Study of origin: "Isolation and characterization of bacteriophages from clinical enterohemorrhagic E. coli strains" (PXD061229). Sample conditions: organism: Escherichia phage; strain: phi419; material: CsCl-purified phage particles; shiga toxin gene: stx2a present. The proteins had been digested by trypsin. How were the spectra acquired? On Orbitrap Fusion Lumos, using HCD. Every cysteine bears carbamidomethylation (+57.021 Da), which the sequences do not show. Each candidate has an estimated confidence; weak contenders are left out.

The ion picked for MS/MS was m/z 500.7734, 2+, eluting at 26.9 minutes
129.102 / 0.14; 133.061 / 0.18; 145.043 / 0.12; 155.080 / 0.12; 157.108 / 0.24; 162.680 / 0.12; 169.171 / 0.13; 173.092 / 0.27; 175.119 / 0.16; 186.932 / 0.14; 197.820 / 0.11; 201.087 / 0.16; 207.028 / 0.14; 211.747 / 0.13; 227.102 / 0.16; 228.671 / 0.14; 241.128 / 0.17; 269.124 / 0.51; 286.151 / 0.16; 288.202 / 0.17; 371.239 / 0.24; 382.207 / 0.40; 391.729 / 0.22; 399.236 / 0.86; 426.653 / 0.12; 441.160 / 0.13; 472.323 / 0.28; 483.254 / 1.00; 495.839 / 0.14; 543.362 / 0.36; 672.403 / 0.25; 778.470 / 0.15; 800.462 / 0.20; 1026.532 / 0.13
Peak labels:
y1 +R: 175.119
y2 +L: 288.202
y4 +AL: 472.323
y5 +A: 543.362
y6 +E: 672.403
y7 +Q: 800.462
b2 +AE: 201.087
y1-H2O: 157.108
y7-H2O^2: 391.729
b4-NH3: 441.160
a2: 173.092
Top hit: AEQEAALLR
Confidence in the match: 0.99
Also possible: nothing close
Modified residues: none
Theoretical neutral mass: 999.5349 Da
Mass error: -2.7 ppm
Share of listed intensity explained: 31%
Bond coverage: 6 of 8
Observed mass: 999.532 Da
Order not fixed by the main ion series: A1-E2, A6-L7